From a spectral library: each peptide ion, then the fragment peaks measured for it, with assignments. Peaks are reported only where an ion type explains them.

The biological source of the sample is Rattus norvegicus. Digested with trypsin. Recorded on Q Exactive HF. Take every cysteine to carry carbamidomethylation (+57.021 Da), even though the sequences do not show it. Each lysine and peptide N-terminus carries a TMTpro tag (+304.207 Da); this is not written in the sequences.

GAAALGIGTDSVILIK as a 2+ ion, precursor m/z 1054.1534
305.214 | 2 <intact tag>
362.236 | 2 <b1>
433.273 | 4 <b2>
451.320 | 17 <y1>
504.310 | 7 <b3>
564.404 | 9 <y2>
575.347 | 12 <b4>
660.437 | 1 <a5>
677.488 | 13 <y3>
688.431 | 14 <b5>
745.453 | 12 <b6>
790.572 | 8 <y4>
830.542 | 2 <a7>
858.536 | 14 <b7>
889.641 | 1 <y5>
915.558 | 4 <b8>
976.672 | 7 <y6>
1016.606 | 3 <b9>
1091.704 | 2 <y7>
1131.633 | 7 <b10>
1192.747 | 2 <y8>
1200.653 | 3 <b11-H2O>
1218.665 | 5 <b11>
1249.769 | 10 <y9>
1289.739 | 1 <a12>
1299.722 | 5 <b12-H2O>
1317.734 | 8 <b12>
1362.852 | 2 <y10>
1419.874 | 8 <y11>
1430.818 | 10 <b13>
1532.959 | 3 <y12>
1543.902 | 8 <b14>
1603.996 | 2 <y13>
1656.985 | 6 <b15>
1675.031 | 2 <y14>
2107.297 | 100 <p>
How sure: high

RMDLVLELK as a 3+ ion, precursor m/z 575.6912
305.214 | 14 <intact tag>
451.320 | 50 <y1>
564.404 | 30 <y2>
690.356 | 25 <b3-NH3>
693.447 | 24 <y3>
707.383 | 100 <b3>
803.440 | 23 <b4-NH3>
806.531 | 20 <y4>
820.467 | 29 <b4>
891.540 | 24 <a5>
902.507 | 19 <b5-NH3>
919.535 | 36 <b5>
1004.624 | 21 <a6>
1018.683 | 10 <y6>
1032.619 | 37 <b6>
1133.667 | 29 <a7>
1161.662 | 86 <b7>
1246.751 | 14 <y8-H2O>
1274.746 | 18 <b8>
1725.059 | 72 <p>
How sure: high

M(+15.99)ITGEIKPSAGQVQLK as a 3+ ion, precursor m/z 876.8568
305.215 | 32 <intact tag>
451.320 | 78 <y1>
452.250 | 11 <b1>
564.404 | 26 <y2>
692.463 | 28 <y3>
788.448 | 18 <b5-CH4SO>
791.530 | 24 <y4>
852.447 | 13 <b5>
976.613 | 22 <y6>
1047.652 | 12 <y7>
1231.734 | 100 <y9>
1333.836 | 57 <b7-CH4SO>
1397.832 | 49 <b7>
1664.032 | 20 <y10>
1774.037 | 19 <b12-CH4SO>
1963.189 | 18 <y13>
2001.163 | 18 <b14-CH4SO>
How sure: high

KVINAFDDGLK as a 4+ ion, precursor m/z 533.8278
120.081 | 73 <imm F>
305.214 | 9 <intact tag>
451.320 | 100 <y1>
564.404 | 14 <y2>
621.426 | 15 <y3>
736.451 | 11 <y4>
737.516 | 13 <b1>
808.589 | 5 <a2>
836.585 | 25 <b2>
921.673 | 5 <a3>
949.669 | 30 <b3>
1396.844 | 10 <b7>
1494.846 | 4 <b8-NH3>
1511.871 | 12 <b8>
1540.897 | 3 <a9>
1551.866 | 6 <b9-NH3>
1568.892 | 17 <b9>
How sure: high